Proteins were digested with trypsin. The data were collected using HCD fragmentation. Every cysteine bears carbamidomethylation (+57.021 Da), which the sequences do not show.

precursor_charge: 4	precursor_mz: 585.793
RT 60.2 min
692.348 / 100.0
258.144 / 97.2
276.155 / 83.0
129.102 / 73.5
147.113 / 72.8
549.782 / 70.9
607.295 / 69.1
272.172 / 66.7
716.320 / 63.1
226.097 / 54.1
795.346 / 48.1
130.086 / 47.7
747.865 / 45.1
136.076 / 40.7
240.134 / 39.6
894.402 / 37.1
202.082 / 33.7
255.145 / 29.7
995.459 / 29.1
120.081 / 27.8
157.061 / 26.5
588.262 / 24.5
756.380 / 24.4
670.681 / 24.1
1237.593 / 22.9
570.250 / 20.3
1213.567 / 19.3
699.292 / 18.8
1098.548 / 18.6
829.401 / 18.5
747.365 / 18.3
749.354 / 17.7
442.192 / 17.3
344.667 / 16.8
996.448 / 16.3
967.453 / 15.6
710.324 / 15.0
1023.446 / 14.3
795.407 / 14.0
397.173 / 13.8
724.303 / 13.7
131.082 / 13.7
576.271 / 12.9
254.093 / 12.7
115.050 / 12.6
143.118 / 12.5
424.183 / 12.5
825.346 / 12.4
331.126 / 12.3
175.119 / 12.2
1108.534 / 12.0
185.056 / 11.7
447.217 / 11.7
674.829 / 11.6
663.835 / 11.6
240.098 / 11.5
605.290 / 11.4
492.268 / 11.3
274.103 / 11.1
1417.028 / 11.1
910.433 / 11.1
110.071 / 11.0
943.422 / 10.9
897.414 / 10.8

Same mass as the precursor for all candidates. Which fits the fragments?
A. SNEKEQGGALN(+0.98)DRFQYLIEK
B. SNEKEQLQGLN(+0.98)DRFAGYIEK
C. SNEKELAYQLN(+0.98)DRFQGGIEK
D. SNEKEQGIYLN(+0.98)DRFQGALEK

B
Looking at matched b and y ions, we get 8 for A, 15 for B, 6 for C and 7 for D.

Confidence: high
Matched peaks:
  692.348 y12^2+
  258.144 y2-H2O
  276.155 y2
  129.102 y1-H2O
  147.113 y1
  549.782 y9^2+
  607.295 y10^2+
  716.320 b6
  130.086 y1-NH3
  747.865 y13-NH3^2+
  136.076 immonium Y
  202.082 b2
  120.081 immonium F
  588.262 b5
  756.380 y13^2+
  670.681 y17^3+
  570.250 b5-H2O
  699.292 b6-NH3
  1098.548 y9
  829.401 b7
  747.365 y13-H2O^2+
  442.192 b4-NH3
  967.453 b17-H2O^2+
  331.126 b3
  185.056 b2-NH3
  663.835 y11^2+
  492.268 y8^2+